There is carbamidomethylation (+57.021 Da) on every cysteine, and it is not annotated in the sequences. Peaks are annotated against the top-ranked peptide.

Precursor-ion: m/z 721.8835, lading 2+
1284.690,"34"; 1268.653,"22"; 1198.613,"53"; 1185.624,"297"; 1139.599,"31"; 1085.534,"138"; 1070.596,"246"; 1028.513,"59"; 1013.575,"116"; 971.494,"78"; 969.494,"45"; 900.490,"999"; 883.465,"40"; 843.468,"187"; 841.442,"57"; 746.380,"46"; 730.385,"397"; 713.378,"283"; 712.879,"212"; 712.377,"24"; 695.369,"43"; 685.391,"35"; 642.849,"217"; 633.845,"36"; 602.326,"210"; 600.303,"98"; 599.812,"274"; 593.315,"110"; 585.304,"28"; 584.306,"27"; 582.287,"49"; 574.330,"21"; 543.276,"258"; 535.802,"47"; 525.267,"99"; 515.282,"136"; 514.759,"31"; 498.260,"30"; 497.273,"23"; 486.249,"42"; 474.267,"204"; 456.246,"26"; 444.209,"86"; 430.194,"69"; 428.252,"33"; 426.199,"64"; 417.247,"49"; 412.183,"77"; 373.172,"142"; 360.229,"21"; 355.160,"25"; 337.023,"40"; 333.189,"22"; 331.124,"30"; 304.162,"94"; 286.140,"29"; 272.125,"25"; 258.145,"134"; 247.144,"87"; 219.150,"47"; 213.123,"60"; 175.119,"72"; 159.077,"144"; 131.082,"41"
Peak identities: {"a2": 131.08, "b2": 159.08, "y1": 175.12, "b3": 258.15, "internal VDG": 272.13, "internal AVD": 286.14, "y2": 304.16, "b4-H2O": 355.16, "b4": 373.17, "b5-H2O": 412.18, "y3": 417.25, "b5": 430.19, "y4": 474.27, "a6": 515.28, "b6-H2O": 525.27, "y10++": 535.80, "b6": 543.28, "b7-H2O": 582.29, "y5-NH3": 585.30, "y11++": 593.32, "b7": 600.30, "y5": 602.33, "y12-H2O++": 633.85, "y12++": 642.85, "a8": 685.39, "b8-H2O": 695.37, "y6-H2O": 712.38, "precursor-H2O++": 712.88, "b8": 713.38, "y6": 730.39, "b9": 841.44, "y7": 843.47, "y8-NH3": 883.47, "y8": 900.49, "b10": 969.49, "y9": 1013.58, "y10": 1070.60, "b12": 1139.60, "y11": 1185.62, "b13": 1268.65, "y12": 1284.69}
Likeliest peptide: SAVDGLGLQQGLER (prob. 0.99)
Molecular formula: C60H103N19O22; Error: -0.0 ppm; Explained intensity: 80%; Backbone bonds with an ion: 12 of 13; Source protein: ADP-ribosylation factor-like protein 4D (ARL4D, P49703)

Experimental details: organism=Homo sapiens. For these spectra the fragmentation method was HCD.